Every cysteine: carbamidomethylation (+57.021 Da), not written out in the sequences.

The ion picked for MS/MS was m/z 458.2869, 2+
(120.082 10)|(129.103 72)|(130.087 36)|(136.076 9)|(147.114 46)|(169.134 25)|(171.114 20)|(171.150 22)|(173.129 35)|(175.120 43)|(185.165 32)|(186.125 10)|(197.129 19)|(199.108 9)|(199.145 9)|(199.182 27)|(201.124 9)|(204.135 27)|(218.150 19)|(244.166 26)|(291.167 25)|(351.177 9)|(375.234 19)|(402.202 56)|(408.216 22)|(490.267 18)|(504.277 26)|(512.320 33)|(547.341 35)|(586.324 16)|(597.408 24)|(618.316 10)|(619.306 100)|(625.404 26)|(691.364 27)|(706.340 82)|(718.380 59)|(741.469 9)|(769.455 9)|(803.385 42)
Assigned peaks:
ion	m/z
y1 +K	147.114
y2 +G	204.135
y3 +S	291.167
b4	512.320
b5 +L	625.404
b7 +SG	769.455
y1-H2O	129.103
y1-NH3	130.087
y2-H2O	186.125
a5	597.408
Possible peptides:
* RELLLSGK: 98%
Mods: none; Elemental formula: C40H74N12O12; Calculated mass: 914.5549 Da; Mass error: +4.7 ppm; Bonds covered: 4 of 7; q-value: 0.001; Residues whose order the peaks leave open: R1-L4

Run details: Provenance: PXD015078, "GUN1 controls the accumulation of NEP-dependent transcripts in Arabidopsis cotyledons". Material from Arabidopsis thaliana was analysed. Recorded for this sample: strain: Col-0; genotype: wild type; material: seedlings (cotyledons); treatment: lincomycin; time: 6 days after sowing; extract: soluble protein fraction. Protease: trypsin. The instrument was Q Exactive.